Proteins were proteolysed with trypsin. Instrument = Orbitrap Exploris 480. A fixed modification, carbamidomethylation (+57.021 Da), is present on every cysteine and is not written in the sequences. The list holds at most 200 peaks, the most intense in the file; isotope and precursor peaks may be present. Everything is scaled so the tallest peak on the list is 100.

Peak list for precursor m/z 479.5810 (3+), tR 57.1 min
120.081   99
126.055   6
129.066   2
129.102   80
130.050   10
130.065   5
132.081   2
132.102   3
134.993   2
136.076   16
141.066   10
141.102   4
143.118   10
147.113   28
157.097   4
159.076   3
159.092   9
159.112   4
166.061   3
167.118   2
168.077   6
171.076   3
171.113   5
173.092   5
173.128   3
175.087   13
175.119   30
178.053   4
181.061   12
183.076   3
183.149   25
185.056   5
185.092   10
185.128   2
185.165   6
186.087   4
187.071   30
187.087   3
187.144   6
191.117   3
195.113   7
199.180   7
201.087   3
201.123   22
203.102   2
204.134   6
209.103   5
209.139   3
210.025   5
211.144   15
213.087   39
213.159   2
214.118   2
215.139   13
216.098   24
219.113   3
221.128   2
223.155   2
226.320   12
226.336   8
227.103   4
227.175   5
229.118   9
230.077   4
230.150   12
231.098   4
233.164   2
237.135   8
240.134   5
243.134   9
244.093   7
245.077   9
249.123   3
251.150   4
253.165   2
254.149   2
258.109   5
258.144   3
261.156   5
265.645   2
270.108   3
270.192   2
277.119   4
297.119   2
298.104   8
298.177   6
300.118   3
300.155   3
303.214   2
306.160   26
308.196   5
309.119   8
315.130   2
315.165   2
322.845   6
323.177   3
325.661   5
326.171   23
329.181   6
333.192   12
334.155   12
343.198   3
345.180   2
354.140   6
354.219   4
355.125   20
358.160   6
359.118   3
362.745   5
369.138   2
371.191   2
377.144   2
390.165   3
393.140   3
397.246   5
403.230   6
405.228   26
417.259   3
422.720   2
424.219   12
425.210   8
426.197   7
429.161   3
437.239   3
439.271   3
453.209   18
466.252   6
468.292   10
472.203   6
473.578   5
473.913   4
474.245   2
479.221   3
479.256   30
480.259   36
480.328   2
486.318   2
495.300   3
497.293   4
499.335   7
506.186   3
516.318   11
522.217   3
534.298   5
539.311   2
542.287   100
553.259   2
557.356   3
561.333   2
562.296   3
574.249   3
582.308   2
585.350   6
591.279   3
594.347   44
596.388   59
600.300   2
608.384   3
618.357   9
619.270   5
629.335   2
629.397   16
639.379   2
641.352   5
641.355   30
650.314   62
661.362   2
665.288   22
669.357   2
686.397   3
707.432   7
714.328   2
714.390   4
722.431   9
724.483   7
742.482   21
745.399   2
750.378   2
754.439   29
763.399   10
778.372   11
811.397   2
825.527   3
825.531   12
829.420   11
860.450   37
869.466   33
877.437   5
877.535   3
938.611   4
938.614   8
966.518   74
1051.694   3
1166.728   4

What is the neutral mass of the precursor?
The m/z less the proton mass (1.00728), all multiplied by 3, is 1435.721 Da.

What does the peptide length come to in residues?
13 amino acid residues.

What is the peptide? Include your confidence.
QGEGVPDLVHVMR
Confidence: near certain, 99%

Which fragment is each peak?
  175.12 y1
  306.16 y2
  405.23 y3
  542.29 y4
  641.36 y5
  754.44 y6
  869.47 y7
  966.52 y8
  186.09 b2
  315.13 b3
  168.08 b2-H2O
  297.12 b3-H2O
  298.10 b3-NH3
  354.14 b4-H2O
  355.13 b4-NH3
  453.21 b5-H2O
  665.29 b7-H2O
  778.37 b8-H2O
  877.44 b9-H2O
  473.58 precursor-H2O^3+
  244.09 GEG internal
  254.15 GVP internal
  326.17 PDL internal
  562.30 PDLVH internal
  661.36 PDLVHV internal
  473.91 precursor-H2O^3+ 13C
  474.25 precursor-H2O^3+ 13C2
Another precursor seems to contribute: IEDNFEDIITKPPVRK, 4+, precursor 479.26. Ions: y1 147.11, b2 243.13, y2 303.21, b3 358.16, b4 472.20, y4 499.34, y5 596.39, b5 619.27, y6 724.48, y7 825.53, y8 938.61, y9 1051.69, y10 1166.73